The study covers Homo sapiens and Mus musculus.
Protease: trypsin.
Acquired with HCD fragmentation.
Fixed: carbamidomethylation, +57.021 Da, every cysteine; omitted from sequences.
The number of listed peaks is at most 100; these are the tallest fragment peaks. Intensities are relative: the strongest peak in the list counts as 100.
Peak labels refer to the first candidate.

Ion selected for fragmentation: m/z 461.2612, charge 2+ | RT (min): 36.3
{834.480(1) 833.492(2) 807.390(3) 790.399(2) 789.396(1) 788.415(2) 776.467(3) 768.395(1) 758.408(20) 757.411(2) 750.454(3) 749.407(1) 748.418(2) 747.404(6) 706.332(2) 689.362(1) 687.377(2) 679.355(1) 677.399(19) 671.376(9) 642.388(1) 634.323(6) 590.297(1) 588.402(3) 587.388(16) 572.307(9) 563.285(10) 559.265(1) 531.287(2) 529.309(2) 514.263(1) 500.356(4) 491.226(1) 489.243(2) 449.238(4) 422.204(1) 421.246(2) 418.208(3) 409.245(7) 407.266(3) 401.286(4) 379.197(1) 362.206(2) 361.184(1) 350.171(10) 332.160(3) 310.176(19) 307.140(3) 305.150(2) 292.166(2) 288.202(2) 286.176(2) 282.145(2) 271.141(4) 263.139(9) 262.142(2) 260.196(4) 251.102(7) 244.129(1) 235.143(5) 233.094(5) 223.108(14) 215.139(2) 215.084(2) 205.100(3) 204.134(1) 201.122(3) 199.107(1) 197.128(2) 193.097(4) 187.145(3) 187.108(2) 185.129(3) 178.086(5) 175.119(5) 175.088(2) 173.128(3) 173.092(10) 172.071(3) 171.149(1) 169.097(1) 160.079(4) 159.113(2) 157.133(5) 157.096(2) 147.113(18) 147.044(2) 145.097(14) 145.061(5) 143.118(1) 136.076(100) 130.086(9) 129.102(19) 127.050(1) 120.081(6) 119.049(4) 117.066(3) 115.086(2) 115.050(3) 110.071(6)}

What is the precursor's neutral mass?
920.508 Da = 2 × (m/z − 1.00728).

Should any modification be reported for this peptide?
Negative.

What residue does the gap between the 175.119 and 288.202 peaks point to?
A difference of 113.083 is observed; it matches leucine or isoleucine (L/I), residue mass 113.084.

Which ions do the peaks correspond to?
[(175.119, "y(1) +R"), (288.202, "y(2) +I"), (401.286, "y(3) +L"), (500.356, "y(4) +V"), (587.388, "y(5) +S"), (750.454, "y(6) +Y"), (115.050, "b(2) +GG"), (172.071, "b(3) +G"), (634.323, "b(7)"), (747.404, "b(8) +I"), (332.160, "int YSV-H2O"), (350.171, "int YSV"), (136.076, "imm. Y")]

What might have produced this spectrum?
GGGYSVLIR [99%]

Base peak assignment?
You are looking at imm. Y at m/z 136.076, which corresponds to the immonium ion of tyrosine.

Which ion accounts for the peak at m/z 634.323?
m/z 634.323 is assigned as b(7), that is, the first 7 residues (GGGYSVL), charge 1+.